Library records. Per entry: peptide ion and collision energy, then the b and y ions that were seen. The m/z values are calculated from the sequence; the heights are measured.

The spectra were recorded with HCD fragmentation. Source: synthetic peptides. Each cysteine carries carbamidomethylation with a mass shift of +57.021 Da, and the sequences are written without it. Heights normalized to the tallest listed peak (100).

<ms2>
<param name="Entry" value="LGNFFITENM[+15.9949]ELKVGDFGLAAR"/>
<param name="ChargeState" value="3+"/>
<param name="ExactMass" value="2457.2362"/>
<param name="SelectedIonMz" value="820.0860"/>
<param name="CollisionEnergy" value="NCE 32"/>
<peak_list>
<Peak mz="171.113" intensity="18" annotation="b(2)"/>
<Peak mz="175.119" intensity="17" annotation="y(1)"/>
<Peak mz="246.156" intensity="6" annotation="y(2)"/>
<Peak mz="285.156" intensity="71" annotation="b(3)"/>
<Peak mz="317.193" intensity="9" annotation="y(3)"/>
<Peak mz="430.277" intensity="4" annotation="y(4)"/>
<Peak mz="432.224" intensity="20" annotation="b(4)"/>
<Peak mz="487.299" intensity="12" annotation="y(5)"/>
<Peak mz="517.293" intensity="7" annotation="y(10)(2+)"/>
<Peak mz="573.835" intensity="3" annotation="y(11)(2+)"/>
<Peak mz="579.293" intensity="12" annotation="b(5)"/>
<Peak mz="634.367" intensity="78" annotation="y(6)"/>
<Peak mz="692.377" intensity="4" annotation="b(6)"/>
<Peak mz="711.874" intensity="6" annotation="y(13)(2+)"/>
<Peak mz="749.394" intensity="13" annotation="y(7)"/>
<Peak mz="768.896" intensity="21" annotation="y(14)(2+)"/>
<Peak mz="806.416" intensity="100" annotation="y(8)"/>
<Peak mz="833.417" intensity="15" annotation="y(15)(2+)"/>
<Peak mz="883.941" intensity="67" annotation="y(16)(2+)"/>
<Peak mz="905.484" intensity="80" annotation="y(9)"/>
<Peak mz="940.483" intensity="53" annotation="y(17)(2+)"/>
<Peak mz="1014.017" intensity="39" annotation="y(18)(2+)"/>
<Peak mz="1033.579" intensity="49" annotation="y(10)"/>
<Peak mz="1087.551" intensity="12" annotation="y(19)(2+)"/>
<Peak mz="1146.663" intensity="26" annotation="y(11)"/>
<Peak mz="1173.083" intensity="5" annotation="y(21)(2+)"/>
<Peak mz="1275.706" intensity="17" annotation="y(12)"/>
<Peak mz="1422.741" intensity="5" annotation="y(13)"/>
</peak_list>
</ms2>

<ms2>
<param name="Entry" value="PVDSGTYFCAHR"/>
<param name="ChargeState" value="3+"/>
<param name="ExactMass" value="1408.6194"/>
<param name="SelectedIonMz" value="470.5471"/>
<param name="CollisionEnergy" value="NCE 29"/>
<peak_list>
<Peak mz="156.593" intensity="3" annotation="y(2)(2+)"/>
<Peak mz="175.119" intensity="23" annotation="y(1)"/>
<Peak mz="192.111" intensity="3" annotation="y(3)(2+)"/>
<Peak mz="197.128" intensity="21" annotation="b(2)"/>
<Peak mz="272.126" intensity="16" annotation="y(4)(2+)"/>
<Peak mz="312.155" intensity="13" annotation="b(3)"/>
<Peak mz="312.178" intensity="12" annotation="y(2)"/>
<Peak mz="345.661" intensity="29" annotation="y(5)(2+)"/>
<Peak mz="383.215" intensity="48" annotation="y(3)"/>
<Peak mz="399.187" intensity="5" annotation="b(4)"/>
<Peak mz="427.192" intensity="16" annotation="y(6)(2+)"/>
<Peak mz="456.209" intensity="8" annotation="b(5)"/>
<Peak mz="477.716" intensity="7" annotation="y(7)(2+)"/>
<Peak mz="506.227" intensity="14" annotation="y(8)(2+)"/>
<Peak mz="543.246" intensity="100" annotation="y(4)"/>
<Peak mz="549.743" intensity="25" annotation="y(9)(2+)"/>
<Peak mz="557.257" intensity="23" annotation="b(6)"/>
<Peak mz="607.256" intensity="57" annotation="y(10)(2+)"/>
<Peak mz="618.261" intensity="1" annotation="b(11)(2+)"/>
<Peak mz="656.791" intensity="25" annotation="y(11)(2+)"/>
<Peak mz="690.314" intensity="62" annotation="y(5)"/>
<Peak mz="720.320" intensity="14" annotation="b(7)"/>
<Peak mz="853.377" intensity="20" annotation="y(6)"/>
<Peak mz="867.388" intensity="3" annotation="b(8)"/>
<Peak mz="954.425" intensity="3" annotation="y(7)"/>
<Peak mz="1011.447" intensity="5" annotation="y(8)"/>
<Peak mz="1098.456" intensity="3" annotation="b(10)"/>
<Peak mz="1098.479" intensity="3" annotation="y(9)"/>
<Peak mz="1213.505" intensity="1" annotation="y(10)"/>
</peak_list>
</ms2>

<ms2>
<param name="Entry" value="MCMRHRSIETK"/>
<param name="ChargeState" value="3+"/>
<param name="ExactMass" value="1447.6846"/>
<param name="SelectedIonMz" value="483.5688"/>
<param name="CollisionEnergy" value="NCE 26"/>
<peak_list>
<Peak mz="147.113" intensity="11" annotation="y(1)"/>
<Peak mz="248.160" intensity="33" annotation="y(2)"/>
<Peak mz="435.743" intensity="2" annotation="y(7)(2+)"/>
<Peak mz="536.752" intensity="2" annotation="b(8)(2+)"/>
<Peak mz="601.273" intensity="100" annotation="b(9)(2+)"/>
<Peak mz="651.797" intensity="31" annotation="b(10)(2+)"/>
<Peak mz="659.329" intensity="5" annotation="y(10)(2+)"/>
</peak_list>
</ms2>

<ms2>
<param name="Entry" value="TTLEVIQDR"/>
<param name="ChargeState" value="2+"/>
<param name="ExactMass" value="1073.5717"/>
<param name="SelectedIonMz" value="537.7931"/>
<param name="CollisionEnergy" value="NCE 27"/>
<peak_list>
<Peak mz="175.119" intensity="10" annotation="y(1)"/>
<Peak mz="203.103" intensity="75" annotation="b(2)"/>
<Peak mz="266.148" intensity="3" annotation="y(4)(2+)"/>
<Peak mz="290.146" intensity="11" annotation="y(2)"/>
<Peak mz="316.187" intensity="9" annotation="b(3)"/>
<Peak mz="418.204" intensity="40" annotation="y(3)"/>
<Peak mz="436.745" intensity="31" annotation="y(7)(2+)"/>
<Peak mz="445.229" intensity="35" annotation="b(4)"/>
<Peak mz="487.269" intensity="14" annotation="y(8)(2+)"/>
<Peak mz="531.289" intensity="93" annotation="y(4)"/>
<Peak mz="544.298" intensity="17" annotation="b(5)"/>
<Peak mz="630.357" intensity="100" annotation="y(5)"/>
<Peak mz="759.400" intensity="90" annotation="y(6)"/>
<Peak mz="872.484" intensity="84" annotation="y(7)"/>
</peak_list>
</ms2>

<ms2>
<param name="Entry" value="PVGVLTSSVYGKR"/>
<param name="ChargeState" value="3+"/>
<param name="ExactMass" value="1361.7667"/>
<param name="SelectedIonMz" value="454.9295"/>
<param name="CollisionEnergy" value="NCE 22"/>
<peak_list>
<Peak mz="175.119" intensity="1" annotation="y(1)"/>
<Peak mz="197.128" intensity="16" annotation="b(2)"/>
<Peak mz="254.150" intensity="2" annotation="b(3)"/>
<Peak mz="262.153" intensity="5" annotation="y(4)(2+)"/>
<Peak mz="303.214" intensity="1" annotation="y(2)"/>
<Peak mz="311.687" intensity="3" annotation="y(5)(2+)"/>
<Peak mz="353.218" intensity="5" annotation="b(4)"/>
<Peak mz="355.203" intensity="4" annotation="y(6)(2+)"/>
<Peak mz="360.235" intensity="8" annotation="y(3)"/>
<Peak mz="398.719" intensity="5" annotation="y(7)(2+)"/>
<Peak mz="449.243" intensity="12" annotation="y(8)(2+)"/>
<Peak mz="466.302" intensity="4" annotation="b(5)"/>
<Peak mz="505.785" intensity="16" annotation="y(9)(2+)"/>
<Peak mz="523.299" intensity="20" annotation="y(4)"/>
<Peak mz="555.319" intensity="4" annotation="y(10)(2+)"/>
<Peak mz="567.350" intensity="2" annotation="b(6)"/>
<Peak mz="583.830" intensity="100" annotation="y(11)(2+)"/>
<Peak mz="622.367" intensity="4" annotation="y(5)"/>
<Peak mz="633.364" intensity="24" annotation="y(12)(2+)"/>
<Peak mz="654.382" intensity="1" annotation="b(7)"/>
<Peak mz="709.399" intensity="4" annotation="y(6)"/>
<Peak mz="741.414" intensity="2" annotation="b(8)"/>
<Peak mz="796.431" intensity="5" annotation="y(7)"/>
<Peak mz="840.483" intensity="1" annotation="b(9)"/>
<Peak mz="897.479" intensity="3" annotation="y(8)"/>
<Peak mz="1010.563" intensity="1" annotation="y(9)"/>
</peak_list>
</ms2>

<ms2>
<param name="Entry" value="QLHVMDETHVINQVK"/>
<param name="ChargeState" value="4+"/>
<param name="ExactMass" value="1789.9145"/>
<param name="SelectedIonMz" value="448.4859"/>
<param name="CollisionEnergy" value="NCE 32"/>
<peak_list>
<Peak mz="147.113" intensity="57" annotation="y(1)"/>
<Peak mz="242.150" intensity="1" annotation="b(2)"/>
<Peak mz="246.181" intensity="27" annotation="y(2)"/>
<Peak mz="374.240" intensity="11" annotation="y(3)"/>
<Peak mz="379.209" intensity="26" annotation="b(3)"/>
<Peak mz="419.251" intensity="47" annotation="y(7)(2+)"/>
<Peak mz="469.775" intensity="32" annotation="y(8)(2+)"/>
<Peak mz="473.235" intensity="2" annotation="b(12)(3+)"/>
<Peak mz="478.277" intensity="6" annotation="b(4)"/>
<Peak mz="488.283" intensity="50" annotation="y(4)"/>
<Peak mz="517.265" intensity="18" annotation="y(13)(3+)"/>
<Peak mz="534.296" intensity="11" annotation="y(9)(2+)"/>
<Peak mz="554.959" intensity="3" annotation="y(14)(3+)"/>
<Peak mz="591.809" intensity="53" annotation="y(10)(2+)"/>
<Peak mz="595.785" intensity="3" annotation="b(10)(2+)"/>
<Peak mz="601.367" intensity="100" annotation="y(5)"/>
<Peak mz="609.318" intensity="2" annotation="b(5)"/>
<Peak mz="652.327" intensity="2" annotation="b(11)(2+)"/>
<Peak mz="657.330" intensity="35" annotation="y(11)(2+)"/>
<Peak mz="700.435" intensity="69" annotation="y(6)"/>
<Peak mz="706.864" intensity="13" annotation="y(12)(2+)"/>
<Peak mz="709.348" intensity="10" annotation="b(12)(2+)"/>
<Peak mz="837.494" intensity="16" annotation="y(7)"/>
<Peak mz="853.387" intensity="2" annotation="b(7)"/>
<Peak mz="954.435" intensity="2" annotation="b(8)"/>
<Peak mz="1182.611" intensity="2" annotation="y(10)"/>
</peak_list>
</ms2>

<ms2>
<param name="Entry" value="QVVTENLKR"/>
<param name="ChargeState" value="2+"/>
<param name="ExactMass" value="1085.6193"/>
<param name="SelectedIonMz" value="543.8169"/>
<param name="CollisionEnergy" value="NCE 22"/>
<peak_list>
<Peak mz="175.119" intensity="22" annotation="y(1)"/>
<Peak mz="228.134" intensity="51" annotation="b(2)"/>
<Peak mz="303.214" intensity="6" annotation="y(2)"/>
<Peak mz="327.203" intensity="16" annotation="b(3)"/>
<Peak mz="380.719" intensity="9" annotation="y(6)(2+)"/>
<Peak mz="416.298" intensity="3" annotation="y(3)"/>
<Peak mz="428.250" intensity="3" annotation="b(4)"/>
<Peak mz="430.253" intensity="22" annotation="y(7)(2+)"/>
<Peak mz="479.788" intensity="9" annotation="y(8)(2+)"/>
<Peak mz="530.341" intensity="13" annotation="y(4)"/>
<Peak mz="557.293" intensity="4" annotation="b(5)"/>
<Peak mz="659.383" intensity="12" annotation="y(5)"/>
<Peak mz="760.431" intensity="48" annotation="y(6)"/>
<Peak mz="859.500" intensity="100" annotation="y(7)"/>
</peak_list>
</ms2>

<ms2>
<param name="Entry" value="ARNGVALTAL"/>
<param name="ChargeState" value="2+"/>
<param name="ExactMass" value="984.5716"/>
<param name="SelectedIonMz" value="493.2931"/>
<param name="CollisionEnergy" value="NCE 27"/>
<peak_list>
<Peak mz="132.102" intensity="100" annotation="y(1)"/>
<Peak mz="203.139" intensity="70" annotation="y(2)"/>
<Peak mz="285.161" intensity="12" annotation="b(6)(2+)"/>
<Peak mz="304.187" intensity="15" annotation="y(3)"/>
<Peak mz="341.703" intensity="9" annotation="b(7)(2+)"/>
<Peak mz="392.227" intensity="34" annotation="b(8)(2+)"/>
<Peak mz="427.746" intensity="53" annotation="b(9)(2+)"/>
<Peak mz="498.278" intensity="18" annotation="b(5)"/>
<Peak mz="569.315" intensity="41" annotation="b(6)"/>
<Peak mz="587.376" intensity="24" annotation="y(6)"/>
<Peak mz="682.399" intensity="87" annotation="b(7)"/>
<Peak mz="783.447" intensity="92" annotation="b(8)"/>
<Peak mz="854.484" intensity="75" annotation="b(9)"/>
</peak_list>
</ms2>

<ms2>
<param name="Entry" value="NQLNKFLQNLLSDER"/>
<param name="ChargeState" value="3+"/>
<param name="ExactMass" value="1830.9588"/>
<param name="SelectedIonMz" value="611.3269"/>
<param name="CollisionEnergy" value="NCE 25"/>
<peak_list>
<Peak mz="175.119" intensity="2" annotation="y(1)"/>
<Peak mz="243.109" intensity="44" annotation="b(2)"/>
<Peak mz="304.162" intensity="25" annotation="y(2)"/>
<Peak mz="310.156" intensity="3" annotation="y(5)(2+)"/>
<Peak mz="356.193" intensity="13" annotation="b(3)"/>
<Peak mz="366.698" intensity="2" annotation="y(6)(2+)"/>
<Peak mz="373.203" intensity="2" annotation="b(6)(2+)"/>
<Peak mz="419.188" intensity="6" annotation="y(3)"/>
<Peak mz="423.719" intensity="2" annotation="y(7)(2+)"/>
<Peak mz="429.745" intensity="3" annotation="b(7)(2+)"/>
<Peak mz="470.236" intensity="4" annotation="b(4)"/>
<Peak mz="487.749" intensity="5" annotation="y(8)(2+)"/>
<Peak mz="493.775" intensity="13" annotation="b(8)(2+)"/>
<Peak mz="506.221" intensity="56" annotation="y(4)"/>
<Peak mz="544.291" intensity="2" annotation="y(9)(2+)"/>
<Peak mz="550.796" intensity="31" annotation="b(9)(2+)"/>
<Peak mz="598.331" intensity="5" annotation="b(5)"/>
<Peak mz="607.338" intensity="32" annotation="b(10)(2+)"/>
<Peak mz="617.825" intensity="2" annotation="y(10)(2+)"/>
<Peak mz="619.305" intensity="100" annotation="y(5)"/>
<Peak mz="663.880" intensity="4" annotation="b(11)(2+)"/>
<Peak mz="681.872" intensity="7" annotation="y(11)(2+)"/>
<Peak mz="707.396" intensity="1" annotation="b(12)(2+)"/>
<Peak mz="732.389" intensity="18" annotation="y(6)"/>
<Peak mz="738.894" intensity="36" annotation="y(12)(2+)"/>
<Peak mz="745.399" intensity="10" annotation="b(6)"/>
<Peak mz="764.910" intensity="1" annotation="b(13)(2+)"/>
<Peak mz="795.436" intensity="95" annotation="y(13)(2+)"/>
<Peak mz="829.431" intensity="2" annotation="b(14)(2+)"/>
<Peak mz="846.432" intensity="33" annotation="y(7)"/>
<Peak mz="858.483" intensity="14" annotation="b(7)"/>
<Peak mz="859.465" intensity="6" annotation="y(14)(2+)"/>
<Peak mz="974.490" intensity="8" annotation="y(8)"/>
<Peak mz="986.542" intensity="6" annotation="b(8)"/>
<Peak mz="1087.574" intensity="2" annotation="y(9)"/>
<Peak mz="1100.585" intensity="5" annotation="b(9)"/>
<Peak mz="1213.669" intensity="1" annotation="b(10)"/>
<Peak mz="1234.643" intensity="2" annotation="y(10)"/>
</peak_list>
</ms2>

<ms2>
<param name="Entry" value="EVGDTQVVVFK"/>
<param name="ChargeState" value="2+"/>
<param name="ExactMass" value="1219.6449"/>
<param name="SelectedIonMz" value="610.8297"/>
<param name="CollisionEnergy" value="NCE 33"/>
<peak_list>
<Peak mz="147.113" intensity="48" annotation="y(1)"/>
<Peak mz="229.118" intensity="17" annotation="b(2)"/>
<Peak mz="294.181" intensity="100" annotation="y(2)"/>
<Peak mz="393.250" intensity="52" annotation="y(3)"/>
<Peak mz="492.318" intensity="36" annotation="y(4)"/>
<Peak mz="591.386" intensity="22" annotation="y(5)"/>
<Peak mz="719.445" intensity="14" annotation="y(6)"/>
<Peak mz="729.341" intensity="6" annotation="b(7)"/>
<Peak mz="820.493" intensity="15" annotation="y(7)"/>
<Peak mz="828.410" intensity="7" annotation="b(8)"/>
<Peak mz="935.520" intensity="9" annotation="y(8)"/>
<Peak mz="992.541" intensity="47" annotation="y(9)"/>
</peak_list>
</ms2>

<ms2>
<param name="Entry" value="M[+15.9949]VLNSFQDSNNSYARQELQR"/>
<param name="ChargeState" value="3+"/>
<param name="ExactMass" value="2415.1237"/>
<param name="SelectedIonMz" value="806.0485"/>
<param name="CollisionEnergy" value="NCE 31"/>
<peak_list>
<Peak mz="175.119" intensity="8" annotation="y(1)"/>
<Peak mz="247.111" intensity="52" annotation="b(2)"/>
<Peak mz="360.195" intensity="38" annotation="b(3)"/>
<Peak mz="416.262" intensity="6" annotation="y(3)"/>
<Peak mz="474.238" intensity="5" annotation="b(4)"/>
<Peak mz="561.270" intensity="4" annotation="b(5)"/>
<Peak mz="689.845" intensity="5" annotation="y(11)(2+)"/>
<Peak mz="733.361" intensity="41" annotation="y(12)(2+)"/>
<Peak mz="790.874" intensity="28" annotation="y(13)(2+)"/>
<Peak mz="854.904" intensity="33" annotation="y(14)(2+)"/>
<Peak mz="928.438" intensity="36" annotation="y(15)(2+)"/>
<Peak mz="971.954" intensity="56" annotation="y(16)(2+)"/>
<Peak mz="1028.975" intensity="100" annotation="y(17)(2+)"/>
<Peak mz="1085.517" intensity="91" annotation="y(18)(2+)"/>
<Peak mz="1135.051" intensity="9" annotation="y(19)(2+)"/>
</peak_list>
</ms2>